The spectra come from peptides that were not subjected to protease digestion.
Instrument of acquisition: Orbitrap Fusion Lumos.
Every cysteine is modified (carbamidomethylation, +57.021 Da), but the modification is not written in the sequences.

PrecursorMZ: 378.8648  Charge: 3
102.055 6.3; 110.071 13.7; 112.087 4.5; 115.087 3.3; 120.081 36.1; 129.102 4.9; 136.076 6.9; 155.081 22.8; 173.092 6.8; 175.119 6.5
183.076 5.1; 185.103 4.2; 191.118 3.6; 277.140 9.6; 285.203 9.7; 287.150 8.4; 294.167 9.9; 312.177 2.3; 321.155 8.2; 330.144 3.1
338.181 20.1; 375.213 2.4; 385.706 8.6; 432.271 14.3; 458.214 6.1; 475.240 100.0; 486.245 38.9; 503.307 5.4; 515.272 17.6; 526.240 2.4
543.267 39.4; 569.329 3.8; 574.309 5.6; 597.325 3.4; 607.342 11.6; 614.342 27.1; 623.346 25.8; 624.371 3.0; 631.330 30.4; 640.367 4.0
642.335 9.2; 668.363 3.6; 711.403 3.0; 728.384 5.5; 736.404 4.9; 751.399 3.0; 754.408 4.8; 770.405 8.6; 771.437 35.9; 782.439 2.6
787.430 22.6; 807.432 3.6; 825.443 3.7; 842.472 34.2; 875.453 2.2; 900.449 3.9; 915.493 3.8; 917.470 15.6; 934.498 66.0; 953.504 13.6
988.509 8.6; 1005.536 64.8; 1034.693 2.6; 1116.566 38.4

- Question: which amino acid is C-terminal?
  It is tyrosine (Y).

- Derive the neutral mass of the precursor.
  The neutral mass is 1133.573 Da, from (m/z − 1.00728) × 3.

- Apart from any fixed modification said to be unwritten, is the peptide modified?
  None.

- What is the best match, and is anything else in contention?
  EAFRGVHRY - 99%

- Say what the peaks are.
  a1 (102.055), immonium H (110.071), immonium R-NH3 (112.087), immonium F (120.081), immonium Y (136.076), a2 (173.092), b2-H2O (183.076), int(HR) (294.167), y2-NH3 (321.155), b3-H2O (330.144), y2 (338.181), int(AFR) (375.213), y6-NH3^2 (385.706), y3-NH3 (458.214), y3 (475.240), b4-H2O (486.245), b5-H2O (543.267), y4 (574.309), y5 (631.330), b6-H2O (642.335), y6-NH3 (770.405), y6 (787.430), y7-NH3 (917.470), y7 (934.498), b8 (953.504), y8-NH3 (988.509), y8 (1005.536)

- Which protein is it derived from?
  Chloride intracellular channel protein 1 (CLIC1, O00299, Homo sapiens), residues 201 to 209.